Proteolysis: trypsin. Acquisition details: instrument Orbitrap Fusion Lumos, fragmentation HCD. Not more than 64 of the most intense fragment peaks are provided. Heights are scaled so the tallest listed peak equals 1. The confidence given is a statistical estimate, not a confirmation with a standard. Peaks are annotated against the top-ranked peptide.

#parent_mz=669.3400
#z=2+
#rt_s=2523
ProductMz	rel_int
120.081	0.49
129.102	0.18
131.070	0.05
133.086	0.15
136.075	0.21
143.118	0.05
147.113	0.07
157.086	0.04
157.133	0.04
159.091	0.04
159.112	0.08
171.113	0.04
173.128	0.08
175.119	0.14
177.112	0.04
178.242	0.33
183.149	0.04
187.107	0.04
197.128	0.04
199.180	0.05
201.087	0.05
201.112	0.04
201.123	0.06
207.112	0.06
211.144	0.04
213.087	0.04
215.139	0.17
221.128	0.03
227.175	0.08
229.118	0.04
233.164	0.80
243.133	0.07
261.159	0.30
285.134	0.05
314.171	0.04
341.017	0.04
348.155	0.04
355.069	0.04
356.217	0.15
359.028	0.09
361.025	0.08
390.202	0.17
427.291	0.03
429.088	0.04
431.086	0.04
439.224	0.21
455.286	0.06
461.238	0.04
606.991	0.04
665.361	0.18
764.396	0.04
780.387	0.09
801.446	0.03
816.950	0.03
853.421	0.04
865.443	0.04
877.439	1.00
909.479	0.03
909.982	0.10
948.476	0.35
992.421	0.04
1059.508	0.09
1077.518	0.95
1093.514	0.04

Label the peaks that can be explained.
120.081  imm. F
175.119  y1
197.128  internal TL-H2O
201.087  internal EA
213.087  internal PD
215.139  internal TL
233.164  a2
243.133  internal IE
261.159  b2
314.171  internal IEA
390.202  b3
439.224  y7^2
461.238  b4
665.361  y5
780.387  y6
877.439  y7
948.476  y8
1059.508  y9-H2O
1077.518  y9

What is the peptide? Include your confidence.
* FIEAPDFETLR - 0.99

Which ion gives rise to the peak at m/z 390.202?
Assignment for m/z 390.202: b3, i.e. the first 3 residues (FIE), charge 1+.